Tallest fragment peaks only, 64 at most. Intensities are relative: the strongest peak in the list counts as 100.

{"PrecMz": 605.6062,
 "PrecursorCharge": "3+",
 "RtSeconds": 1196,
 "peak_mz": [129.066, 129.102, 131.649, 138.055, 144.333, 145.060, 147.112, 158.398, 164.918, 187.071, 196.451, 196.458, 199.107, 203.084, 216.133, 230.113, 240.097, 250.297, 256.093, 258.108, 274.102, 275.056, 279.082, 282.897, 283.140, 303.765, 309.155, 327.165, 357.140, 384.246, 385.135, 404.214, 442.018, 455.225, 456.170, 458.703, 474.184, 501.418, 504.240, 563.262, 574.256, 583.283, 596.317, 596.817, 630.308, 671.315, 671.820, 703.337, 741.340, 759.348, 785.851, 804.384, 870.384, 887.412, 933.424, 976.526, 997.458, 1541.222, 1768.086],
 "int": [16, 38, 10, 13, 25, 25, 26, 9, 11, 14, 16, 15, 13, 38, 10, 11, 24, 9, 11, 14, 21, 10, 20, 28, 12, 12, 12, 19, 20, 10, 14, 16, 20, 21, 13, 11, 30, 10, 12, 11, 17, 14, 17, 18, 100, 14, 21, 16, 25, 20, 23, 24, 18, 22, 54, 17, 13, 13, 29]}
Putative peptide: SGEEAPTQQQEPEQEK
Chance of being right: 99%
PTMs: none
Molecular formula: C73H115N21O33
Theoretical neutral mass: 1813.7966 Da
Error: +0.1 ppm
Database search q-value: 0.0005
Species: Sparus aurata
Measured neutral mass: 1813.797 Da
Order not shown by the fragments: S1-G2, E4-A5, P6-Q9, P12-E13, Q14-E15
Marked peaks: 129.102 y1-H2O+, 145.060 b2+, 147.112 y1+, 256.093 b3-H2O+, 274.102 b3+, 309.155 internal PTQ-H2O, 327.165 internal PTQ, 385.135 b4-H2O+, 404.214 y3+, 455.225 internal PTQQ, 456.170 b5-H2O+, 474.184 b5+, 563.262 y9-H2O++, 583.283 internal PTQQQ, 630.308 y5+, 671.315 y11++, 671.820 y11++ 13C, 741.340 y6-H2O+, 759.348 y6+, 870.384 y7-NH3+, 887.412 y7+, 997.458 y8-H2O+

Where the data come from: This one is from Sparus aurata. Sample conditions: material: skin mucus; treatment: hypoxia. The proteins had been digested by trypsin. Spectra from Q Exactive.